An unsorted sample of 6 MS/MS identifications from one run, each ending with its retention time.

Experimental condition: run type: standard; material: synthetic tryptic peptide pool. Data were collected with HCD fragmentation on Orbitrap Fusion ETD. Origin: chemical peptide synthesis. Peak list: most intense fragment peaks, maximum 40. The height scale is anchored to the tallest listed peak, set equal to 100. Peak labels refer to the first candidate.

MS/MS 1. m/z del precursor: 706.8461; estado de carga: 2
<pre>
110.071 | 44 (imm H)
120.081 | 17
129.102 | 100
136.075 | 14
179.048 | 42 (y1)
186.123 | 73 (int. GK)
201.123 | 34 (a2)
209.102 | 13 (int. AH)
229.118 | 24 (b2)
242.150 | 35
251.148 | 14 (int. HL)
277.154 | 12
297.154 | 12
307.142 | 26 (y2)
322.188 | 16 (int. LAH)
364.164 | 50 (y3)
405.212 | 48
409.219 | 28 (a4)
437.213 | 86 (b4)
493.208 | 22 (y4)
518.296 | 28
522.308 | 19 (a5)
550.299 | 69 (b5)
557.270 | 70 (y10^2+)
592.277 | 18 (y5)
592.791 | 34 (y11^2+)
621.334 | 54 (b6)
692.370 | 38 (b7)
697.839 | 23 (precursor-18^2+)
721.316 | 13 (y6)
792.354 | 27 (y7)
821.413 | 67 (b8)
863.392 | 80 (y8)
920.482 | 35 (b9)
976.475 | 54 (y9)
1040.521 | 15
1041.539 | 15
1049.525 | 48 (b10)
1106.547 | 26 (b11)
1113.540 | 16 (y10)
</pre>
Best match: DLAHLAAEVEGKC(cam)
Match probability: 0.99
Recorded at 41.2 min

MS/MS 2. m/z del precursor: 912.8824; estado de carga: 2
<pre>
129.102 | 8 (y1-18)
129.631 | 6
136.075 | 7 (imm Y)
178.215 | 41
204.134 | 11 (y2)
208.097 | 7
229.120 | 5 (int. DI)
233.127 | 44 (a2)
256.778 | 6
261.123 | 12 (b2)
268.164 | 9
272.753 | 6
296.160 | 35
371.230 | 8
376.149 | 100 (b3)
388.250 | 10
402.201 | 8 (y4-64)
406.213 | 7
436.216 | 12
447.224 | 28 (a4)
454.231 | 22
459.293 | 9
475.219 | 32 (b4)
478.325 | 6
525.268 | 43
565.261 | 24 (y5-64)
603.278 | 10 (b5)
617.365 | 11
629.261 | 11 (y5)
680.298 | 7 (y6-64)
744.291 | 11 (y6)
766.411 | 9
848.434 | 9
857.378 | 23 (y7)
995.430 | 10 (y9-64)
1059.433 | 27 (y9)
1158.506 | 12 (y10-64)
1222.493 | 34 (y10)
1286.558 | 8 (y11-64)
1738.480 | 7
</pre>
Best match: PYDVQYSDIDYM(ox)DGK
Match probability: 0.99
Recorded at 31.1 min

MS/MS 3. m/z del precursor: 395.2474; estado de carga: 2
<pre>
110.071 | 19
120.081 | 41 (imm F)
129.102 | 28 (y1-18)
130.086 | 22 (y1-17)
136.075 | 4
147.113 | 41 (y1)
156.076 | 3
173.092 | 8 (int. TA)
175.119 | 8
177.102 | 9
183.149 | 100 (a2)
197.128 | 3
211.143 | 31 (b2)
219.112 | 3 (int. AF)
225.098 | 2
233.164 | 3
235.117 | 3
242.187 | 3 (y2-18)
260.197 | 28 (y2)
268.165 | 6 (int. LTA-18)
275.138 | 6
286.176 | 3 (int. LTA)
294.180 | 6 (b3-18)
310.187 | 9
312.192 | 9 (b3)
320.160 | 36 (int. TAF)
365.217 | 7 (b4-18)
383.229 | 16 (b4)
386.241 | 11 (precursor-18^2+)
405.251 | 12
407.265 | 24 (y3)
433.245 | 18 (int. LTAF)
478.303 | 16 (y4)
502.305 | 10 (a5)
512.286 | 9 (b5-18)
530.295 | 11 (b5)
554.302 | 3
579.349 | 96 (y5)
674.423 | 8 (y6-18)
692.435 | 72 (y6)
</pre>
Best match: PLTAFLK
Match probability: 0.99
Recorded at 36.8 min

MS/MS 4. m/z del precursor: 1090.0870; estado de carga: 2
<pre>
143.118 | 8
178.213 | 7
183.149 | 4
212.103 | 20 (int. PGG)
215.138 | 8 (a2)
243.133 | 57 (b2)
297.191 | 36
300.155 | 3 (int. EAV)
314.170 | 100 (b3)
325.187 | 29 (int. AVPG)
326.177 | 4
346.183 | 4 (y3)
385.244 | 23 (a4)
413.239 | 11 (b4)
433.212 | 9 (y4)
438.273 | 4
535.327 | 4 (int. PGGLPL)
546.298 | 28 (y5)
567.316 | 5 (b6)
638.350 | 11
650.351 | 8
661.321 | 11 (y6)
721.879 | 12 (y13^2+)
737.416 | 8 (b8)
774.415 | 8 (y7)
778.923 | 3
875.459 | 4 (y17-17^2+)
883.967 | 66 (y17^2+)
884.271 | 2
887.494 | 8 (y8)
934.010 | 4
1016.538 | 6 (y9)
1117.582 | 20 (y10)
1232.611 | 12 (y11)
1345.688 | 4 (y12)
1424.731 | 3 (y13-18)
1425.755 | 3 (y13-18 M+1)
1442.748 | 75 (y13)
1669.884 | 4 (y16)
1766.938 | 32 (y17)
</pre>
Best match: LEAVPGGLPLDTELLDLSGNR
Match probability: 0.99
Recorded at 54.0 min

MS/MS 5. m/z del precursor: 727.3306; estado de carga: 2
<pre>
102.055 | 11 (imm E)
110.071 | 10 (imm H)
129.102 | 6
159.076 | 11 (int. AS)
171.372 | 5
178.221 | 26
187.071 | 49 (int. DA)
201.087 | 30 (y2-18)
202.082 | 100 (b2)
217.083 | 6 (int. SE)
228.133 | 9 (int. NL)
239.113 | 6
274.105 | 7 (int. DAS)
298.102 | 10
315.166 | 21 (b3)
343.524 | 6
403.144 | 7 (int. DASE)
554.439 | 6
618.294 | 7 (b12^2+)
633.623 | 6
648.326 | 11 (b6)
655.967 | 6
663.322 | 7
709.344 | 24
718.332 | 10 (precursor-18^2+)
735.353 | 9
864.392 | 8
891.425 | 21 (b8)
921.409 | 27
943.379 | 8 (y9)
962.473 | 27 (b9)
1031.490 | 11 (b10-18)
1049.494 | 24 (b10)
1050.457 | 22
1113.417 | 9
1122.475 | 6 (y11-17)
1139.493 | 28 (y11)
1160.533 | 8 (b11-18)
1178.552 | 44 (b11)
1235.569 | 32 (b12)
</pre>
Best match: SNLPVHQDASEGEA
Match probability: 0.99
Recorded at 19.2 min

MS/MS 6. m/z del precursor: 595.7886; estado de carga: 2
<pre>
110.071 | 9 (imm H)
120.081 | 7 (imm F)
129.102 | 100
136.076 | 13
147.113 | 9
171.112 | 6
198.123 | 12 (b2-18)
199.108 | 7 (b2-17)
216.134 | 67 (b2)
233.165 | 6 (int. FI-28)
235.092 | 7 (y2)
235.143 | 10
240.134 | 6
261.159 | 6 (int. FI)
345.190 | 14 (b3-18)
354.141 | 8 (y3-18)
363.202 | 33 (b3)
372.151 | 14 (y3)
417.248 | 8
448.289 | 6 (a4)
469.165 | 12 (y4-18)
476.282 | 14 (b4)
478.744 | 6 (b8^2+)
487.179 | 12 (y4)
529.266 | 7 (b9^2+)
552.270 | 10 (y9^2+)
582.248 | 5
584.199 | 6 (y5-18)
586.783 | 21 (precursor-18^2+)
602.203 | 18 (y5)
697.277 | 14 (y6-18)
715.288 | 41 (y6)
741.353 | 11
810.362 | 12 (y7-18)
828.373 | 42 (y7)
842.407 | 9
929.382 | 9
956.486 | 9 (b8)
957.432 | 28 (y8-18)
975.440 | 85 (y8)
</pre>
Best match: SKFIIDDHTD
Match probability: 0.99
Recorded at 25.3 min